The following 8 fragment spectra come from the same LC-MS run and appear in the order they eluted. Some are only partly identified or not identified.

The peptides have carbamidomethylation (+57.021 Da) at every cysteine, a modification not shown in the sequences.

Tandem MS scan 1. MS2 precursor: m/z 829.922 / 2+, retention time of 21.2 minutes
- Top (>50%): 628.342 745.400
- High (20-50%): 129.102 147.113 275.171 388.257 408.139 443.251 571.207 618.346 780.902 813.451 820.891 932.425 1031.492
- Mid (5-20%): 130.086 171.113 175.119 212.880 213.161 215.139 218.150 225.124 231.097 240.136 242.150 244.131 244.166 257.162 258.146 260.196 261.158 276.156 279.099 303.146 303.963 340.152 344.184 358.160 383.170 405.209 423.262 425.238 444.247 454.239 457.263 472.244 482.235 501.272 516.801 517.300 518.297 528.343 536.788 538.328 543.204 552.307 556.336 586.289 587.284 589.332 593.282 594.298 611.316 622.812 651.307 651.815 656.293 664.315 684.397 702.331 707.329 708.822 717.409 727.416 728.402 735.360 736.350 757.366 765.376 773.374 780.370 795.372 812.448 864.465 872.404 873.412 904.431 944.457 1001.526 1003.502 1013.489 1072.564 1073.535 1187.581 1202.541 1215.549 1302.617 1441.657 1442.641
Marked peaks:
m/z 147.113: y1
m/z 628.342: y7
m/z 727.416: y8
m/z 864.465: y9
m/z 1001.526: y10
m/z 501.272: y10++
m/z 1072.564: y11
m/z 536.788: y11++
m/z 1187.581: y12
m/z 594.298: y12++
m/z 1302.617: y13
m/z 651.815: y13++
m/z 780.370: y16++
m/z 244.131: b3
m/z 472.244: b5
m/z 795.372: b8
m/z 932.425: b9
m/z 1031.492: b10
m/z 593.282: b12++
m/z 707.329: b15++
m/z 130.086: y1-NH3
m/z 611.316: y7-NH3
m/z 1013.489: b10-H2O
m/z 129.102: a2
m/z 444.247: a5
m/z 904.431: a9
m/z 1003.502: a10
m/z 240.136: int. GSL-H2O
m/z 258.146: int. GSL
m/z 383.170: int. PGGGN
m/z 482.235: int. PGGGNV
Proposed sequence: VGSLDN[Deamidated]AHHVPGGGNVK
Posterior probability: 99%
Bond coverage: 12 of 16
Organism: Homo sapiens
Residues whose order the peaks leave open: G2-S3, P11-G12, G13-N15

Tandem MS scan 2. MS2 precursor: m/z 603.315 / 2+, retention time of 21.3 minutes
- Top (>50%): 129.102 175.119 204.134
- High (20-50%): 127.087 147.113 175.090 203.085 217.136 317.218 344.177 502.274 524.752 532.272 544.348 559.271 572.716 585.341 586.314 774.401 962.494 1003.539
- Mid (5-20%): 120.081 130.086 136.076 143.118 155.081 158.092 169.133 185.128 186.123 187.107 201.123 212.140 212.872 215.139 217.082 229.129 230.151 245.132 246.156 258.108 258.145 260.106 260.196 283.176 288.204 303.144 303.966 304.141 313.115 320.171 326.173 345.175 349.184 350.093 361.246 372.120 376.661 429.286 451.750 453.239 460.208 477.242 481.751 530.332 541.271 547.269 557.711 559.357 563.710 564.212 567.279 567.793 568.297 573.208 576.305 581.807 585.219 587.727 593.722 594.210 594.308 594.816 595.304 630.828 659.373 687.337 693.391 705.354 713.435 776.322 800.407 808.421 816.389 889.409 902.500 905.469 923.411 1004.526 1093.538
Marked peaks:
m/z 147.113: y1
m/z 204.134: y2
m/z 317.218: y3
m/z 544.348: y5
m/z 659.373: y6
m/z 774.401: y7
m/z 902.500: y8
m/z 451.750: y8++
m/z 1003.539: y9
m/z 502.274: y9++
m/z 567.793: y10++
m/z 203.085: b2
m/z 776.322: b7
m/z 889.409: b8
m/z 129.102: y1-H2O
m/z 130.086: y1-NH3
m/z 186.123: y2-H2O
m/z 187.107: y2-NH3
m/z 175.090: a2
m/z 594.308: precursor-H2O++
m/z 345.175: int. TKD
m/z 568.297: y10++ 13C
Proposed sequence: AMTKDN[Deamidated]NLLGK
Posterior probability: 85%
Close rivals: AMTKDNN[Deamidated]LLGK (confidence 10%)
The site of the modification is ambiguous.
Bond coverage: 10 of 10
Residues whose order the peaks leave open: none

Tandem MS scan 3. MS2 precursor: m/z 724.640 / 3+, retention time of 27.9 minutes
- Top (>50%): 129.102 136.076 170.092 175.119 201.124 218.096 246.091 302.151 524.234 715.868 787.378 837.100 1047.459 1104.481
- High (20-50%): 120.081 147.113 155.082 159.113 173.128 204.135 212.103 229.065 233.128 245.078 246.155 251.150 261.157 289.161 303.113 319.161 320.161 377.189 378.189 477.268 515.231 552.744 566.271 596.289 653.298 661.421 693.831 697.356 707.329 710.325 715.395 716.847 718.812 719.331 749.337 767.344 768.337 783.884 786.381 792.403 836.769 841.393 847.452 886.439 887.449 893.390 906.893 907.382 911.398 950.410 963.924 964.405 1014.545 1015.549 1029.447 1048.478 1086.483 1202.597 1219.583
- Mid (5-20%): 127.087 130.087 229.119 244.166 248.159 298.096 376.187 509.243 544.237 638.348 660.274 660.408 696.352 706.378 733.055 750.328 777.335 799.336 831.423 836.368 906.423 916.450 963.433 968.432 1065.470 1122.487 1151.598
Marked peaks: no ion series assigned
Proposed sequence: no reliable match

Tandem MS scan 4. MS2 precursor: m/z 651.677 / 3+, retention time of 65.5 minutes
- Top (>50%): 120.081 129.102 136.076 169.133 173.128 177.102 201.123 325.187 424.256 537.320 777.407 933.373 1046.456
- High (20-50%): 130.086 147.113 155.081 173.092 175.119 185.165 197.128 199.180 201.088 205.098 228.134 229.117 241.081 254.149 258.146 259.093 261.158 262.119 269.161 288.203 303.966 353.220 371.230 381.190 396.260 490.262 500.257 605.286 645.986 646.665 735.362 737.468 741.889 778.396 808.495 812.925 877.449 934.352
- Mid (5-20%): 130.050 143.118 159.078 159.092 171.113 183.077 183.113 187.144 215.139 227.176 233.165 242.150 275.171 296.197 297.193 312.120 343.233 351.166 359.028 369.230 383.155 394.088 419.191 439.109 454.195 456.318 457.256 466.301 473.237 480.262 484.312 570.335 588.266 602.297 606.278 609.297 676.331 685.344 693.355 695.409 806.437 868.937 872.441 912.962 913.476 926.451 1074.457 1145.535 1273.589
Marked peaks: no ion series assigned
Proposed sequence: no peptide assigned

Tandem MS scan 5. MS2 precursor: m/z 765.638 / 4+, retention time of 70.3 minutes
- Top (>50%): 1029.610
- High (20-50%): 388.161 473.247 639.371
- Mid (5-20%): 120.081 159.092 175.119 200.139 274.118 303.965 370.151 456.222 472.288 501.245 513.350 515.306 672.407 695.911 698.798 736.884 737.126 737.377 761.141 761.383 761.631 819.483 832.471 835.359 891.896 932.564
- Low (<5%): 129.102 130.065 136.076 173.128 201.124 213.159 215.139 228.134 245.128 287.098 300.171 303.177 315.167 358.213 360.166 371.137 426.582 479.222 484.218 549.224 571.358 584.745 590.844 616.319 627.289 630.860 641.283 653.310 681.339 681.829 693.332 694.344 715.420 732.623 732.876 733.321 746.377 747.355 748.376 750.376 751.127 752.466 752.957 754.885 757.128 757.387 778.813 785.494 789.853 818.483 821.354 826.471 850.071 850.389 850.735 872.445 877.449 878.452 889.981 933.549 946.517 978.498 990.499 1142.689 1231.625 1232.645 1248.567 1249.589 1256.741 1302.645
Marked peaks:
m/z 175.119: y1
m/z 513.350: y4
m/z 826.471: y7
m/z 590.844: y10++
m/z 639.371: y11++
m/z 426.582: y11+++
m/z 695.911: y12++
m/z 832.471: y14++
m/z 889.981: y15++
m/z 946.517: y16++
m/z 872.445: y23+++
m/z 287.098: b3
m/z 630.860: y11-NH3++
m/z 761.141: precursor-H2O++++
m/z 761.383: precursor-NH3++++
m/z 761.631: precursor-NH3++++ 13C
Proposed sequence: DGNASGTTLLEALDCILPPTRPTDKPLR and a calcium ion in place of two protons (+37.947 Da), position not fixed by the fragments
Posterior probability: 40%
Close rivals: anything else (confidence 60%)

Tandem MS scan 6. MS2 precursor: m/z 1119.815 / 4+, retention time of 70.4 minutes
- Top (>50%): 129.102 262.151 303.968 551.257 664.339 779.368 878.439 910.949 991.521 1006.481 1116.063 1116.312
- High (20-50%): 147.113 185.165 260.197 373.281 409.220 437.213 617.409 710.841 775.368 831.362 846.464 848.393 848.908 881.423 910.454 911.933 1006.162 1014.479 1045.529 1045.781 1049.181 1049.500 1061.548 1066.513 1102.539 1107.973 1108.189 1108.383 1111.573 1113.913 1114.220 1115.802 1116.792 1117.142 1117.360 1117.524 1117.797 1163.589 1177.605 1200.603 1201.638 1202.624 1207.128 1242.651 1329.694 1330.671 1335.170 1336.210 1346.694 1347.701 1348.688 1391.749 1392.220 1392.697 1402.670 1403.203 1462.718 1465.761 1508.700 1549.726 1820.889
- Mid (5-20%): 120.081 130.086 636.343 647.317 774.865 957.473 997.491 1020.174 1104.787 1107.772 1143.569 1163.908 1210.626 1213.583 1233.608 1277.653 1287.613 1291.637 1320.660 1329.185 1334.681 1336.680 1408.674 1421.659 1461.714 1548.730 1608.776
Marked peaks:
m/z 147.113: y1
m/z 260.197: y2
m/z 373.281: y3
m/z 617.409: y5
m/z 846.464: y7
m/z 1346.694: y12
m/z 1461.714: y13
m/z 1608.776: y14
m/z 910.454: y16++
m/z 1277.653: y23++
m/z 1334.681: y24++
m/z 437.213: b4
m/z 551.257: b5
m/z 664.339: b6
m/z 779.368: b7
m/z 878.439: b8
m/z 991.521: b9
m/z 1177.605: b11
m/z 1291.637: b12
m/z 710.841: b13++
m/z 1548.730: b14
m/z 774.865: b14++
m/z 848.393: b15++
m/z 997.491: b18++
m/z 1329.185: b24++
m/z 129.102: y1-H2O
m/z 130.086: y1-NH3
m/z 636.343: y11-H2O++
m/z 1329.694: y12-NH3
m/z 647.317: b6-NH3
m/z 1102.539: b10-H2O
m/z 1402.670: b13-H2O
m/z 1201.638: b22-NH3++
m/z 1320.660: b24-NH3++
m/z 409.220: a4
m/z 120.081: imm(F)
m/z 775.368: b14++ 13C
m/z 1347.701: y12 13C
m/z 1462.718: y13 13C
m/z 1549.726: b14 13C
Proposed sequence: LGEHNIDVLEGNEQFINAAKIITHPNFN[Deamidated]GNTLDNDIMLIK
Posterior probability: 80%
Close rivals: LGEHNIDVLEGNEQFINAAKIITHPNFNGN[Deamidated]TLDNDIMLIK (confidence 5%); anything else (confidence 15%)
The site of the modification is ambiguous.
Organism: Sus scrofa

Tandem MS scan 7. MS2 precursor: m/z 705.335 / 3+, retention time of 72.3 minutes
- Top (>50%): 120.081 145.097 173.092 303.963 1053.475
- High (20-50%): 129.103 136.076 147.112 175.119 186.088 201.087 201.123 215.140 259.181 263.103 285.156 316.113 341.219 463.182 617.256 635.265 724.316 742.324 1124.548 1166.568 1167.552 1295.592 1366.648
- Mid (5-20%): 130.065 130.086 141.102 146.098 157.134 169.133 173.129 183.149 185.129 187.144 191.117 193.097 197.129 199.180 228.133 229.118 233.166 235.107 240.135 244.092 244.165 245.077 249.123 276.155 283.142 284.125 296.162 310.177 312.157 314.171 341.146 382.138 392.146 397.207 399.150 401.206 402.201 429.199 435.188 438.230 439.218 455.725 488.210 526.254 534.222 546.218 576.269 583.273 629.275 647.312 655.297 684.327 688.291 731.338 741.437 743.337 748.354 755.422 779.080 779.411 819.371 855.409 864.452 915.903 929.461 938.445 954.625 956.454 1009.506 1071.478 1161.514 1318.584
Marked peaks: no ion series assigned
Proposed sequence: unassigned

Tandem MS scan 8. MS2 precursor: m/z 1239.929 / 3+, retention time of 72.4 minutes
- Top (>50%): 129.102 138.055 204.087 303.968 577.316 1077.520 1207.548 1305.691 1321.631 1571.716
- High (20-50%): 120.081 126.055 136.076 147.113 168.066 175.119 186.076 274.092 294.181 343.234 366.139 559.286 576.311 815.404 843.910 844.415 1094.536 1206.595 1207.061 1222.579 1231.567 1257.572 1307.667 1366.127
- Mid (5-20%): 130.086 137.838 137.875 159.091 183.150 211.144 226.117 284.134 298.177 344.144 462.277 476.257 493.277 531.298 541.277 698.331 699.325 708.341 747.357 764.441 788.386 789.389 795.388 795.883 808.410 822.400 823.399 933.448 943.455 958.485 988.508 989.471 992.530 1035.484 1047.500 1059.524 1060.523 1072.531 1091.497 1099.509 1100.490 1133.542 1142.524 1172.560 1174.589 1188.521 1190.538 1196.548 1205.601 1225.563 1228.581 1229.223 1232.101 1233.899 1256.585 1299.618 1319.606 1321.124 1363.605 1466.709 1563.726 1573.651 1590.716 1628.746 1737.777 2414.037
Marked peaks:
m/z 147.113: y1
m/z 294.181: y2
m/z 577.316: y4
m/z 708.341: y5
m/z 822.400: y6
m/z 1077.520: y9
m/z 1207.061: y21++
m/z 1571.716: y28++
m/z 1628.746: y29++
m/z 462.277: b4
m/z 576.311: b5
m/z 788.386: b7
m/z 988.508: b9
m/z 1206.595: b11
m/z 1305.691: b12
m/z 1256.585: b23++
m/z 1321.124: b24++
m/z 129.102: y1-H2O
m/z 130.086: y1-NH3
m/z 1059.524: y9-H2O
m/z 559.286: b5-NH3
m/z 1233.899: precursor-H2O+++
m/z 298.177: int. PIS
m/z 541.277: int. PISGW
m/z 120.081: imm(F)
m/z 136.076: imm(Y)
m/z 159.091: imm(W)
m/z 1060.523: y9-H2O 13C
m/z 1321.631: b24++ 13C
Proposed sequence: KIGYNPDTVAFVPISGWNGDNMLEPSANMPWFK with a sodium ion in place of a proton (+21.982 Da) (unlocalised)
Posterior probability: 40%
Close rivals: anything else (confidence 60%)

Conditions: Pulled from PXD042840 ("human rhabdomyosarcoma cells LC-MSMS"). The sample was sourced from Homo sapiens. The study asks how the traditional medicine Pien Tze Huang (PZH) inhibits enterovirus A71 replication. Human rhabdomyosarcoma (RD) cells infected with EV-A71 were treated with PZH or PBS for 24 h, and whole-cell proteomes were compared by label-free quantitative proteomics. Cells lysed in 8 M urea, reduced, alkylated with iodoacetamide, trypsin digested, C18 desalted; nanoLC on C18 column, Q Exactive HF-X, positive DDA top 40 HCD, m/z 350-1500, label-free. The sample: strain: RD cell line; EV-A71 strain H; material: cells; medium: DMEM with 2% FBS; treatment: EV-A71 infection + vehicle (PBS); dose: MOI 0.01; time: 24 h. Digestion of the proteins employed trypsin. Fragmentation = HCD.